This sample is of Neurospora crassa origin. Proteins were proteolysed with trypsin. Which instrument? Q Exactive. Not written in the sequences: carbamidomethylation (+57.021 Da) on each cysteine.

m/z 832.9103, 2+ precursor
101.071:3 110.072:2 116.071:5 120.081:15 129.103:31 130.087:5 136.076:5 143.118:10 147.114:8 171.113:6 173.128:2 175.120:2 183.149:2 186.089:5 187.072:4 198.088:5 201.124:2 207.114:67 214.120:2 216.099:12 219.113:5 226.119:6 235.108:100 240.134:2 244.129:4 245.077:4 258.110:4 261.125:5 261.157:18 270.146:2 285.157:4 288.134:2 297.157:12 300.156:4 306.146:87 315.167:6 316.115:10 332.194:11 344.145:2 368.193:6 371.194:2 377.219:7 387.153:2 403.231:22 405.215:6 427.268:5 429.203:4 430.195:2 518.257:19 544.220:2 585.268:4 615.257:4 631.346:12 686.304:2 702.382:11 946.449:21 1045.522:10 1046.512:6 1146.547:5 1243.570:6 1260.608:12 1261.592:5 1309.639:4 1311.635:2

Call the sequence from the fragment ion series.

With m/z 832.9103 and charge 2+, the precursor has a neutral mass of 1663.806 Da.

The y ladder begins at 19.018 (water plus a proton) and is read from the C-terminus:
y1 147.114: +128.096 = K
y2 261.157: +114.043 = N
y3 332.194: +71.037 = A
y4 403.231: +71.037 = A
y5 518.257: +115.026 = D
y6 631.346: +113.089 = L/I
y7 702.382: +71.036 = A
y9 946.449: +244.067 = possibly D + E (order not shown)
y10 1045.522: +99.073 = V
y12 1260.608: +215.086 = possibly N + T, or Q + S (order not shown)
Difference between MH+ and the last y ion: 404.21 = an unread stretch

b-ion ladder, read starting at the N-terminus, from a single proton (1.007):
b2 235.108: +234.101 = possibly A + Y, or F + S, or H + P (order not shown)
b3 306.146: +71.038 = A
b4 405.215: +99.069 = V

That gives [234.101]AV[215.086]V[244.067]ALDAANK; these steps do not settle the rest. Leu and Ile weigh the same, so both are written L.

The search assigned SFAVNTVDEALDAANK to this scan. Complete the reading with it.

SF weighs 234.100, for the gap of 234.101.
NT weighs 215.091, for the gap of 215.086.
DE weighs 244.070, for the gap of 244.067.
Whole peptide: calculated 1663.805 Da, measured 1663.806.

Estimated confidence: very strong
Identified fragments: 147.114 (y1); 261.157 (y2); 332.194 (y3); 403.231 (y4); 518.257 (y5); 631.346 (y6); 702.382 (y7); 946.449 (y9); 1045.522 (y10); 1260.608 (y12); 235.108 (b2); 306.146 (b3); 405.215 (b4); 129.103 (y1-H2O); 130.087 (y1-NH3); 244.129 (y2-NH3); 315.167 (y3-NH3); 1243.570 (y12-NH3); 288.134 (b3-H2O); 207.114 (a2); 377.219 (a4); 143.118 (int(AV-CO)); 171.113 (int(AV)); 173.128 (int(TV-CO)); 186.089 (int(AN)); 187.072 (int(DA)); 198.088 (int(NT-H2O)); 201.124 (int(TV)); 214.120 (int(VN)); 216.099 (int(NT)); 219.113 (int(FA)); 245.077 (int(DE)); 258.110 (int(DAA)); 285.157 (int(AVN)); 300.156 (int(ALD)); 316.115 (int(DEA)); 344.145 (int(VDE)); 371.194 (int(ALDA)); 429.203 (int(DEAL)); 430.195 (int(NTVD)); 120.081 (F immonium)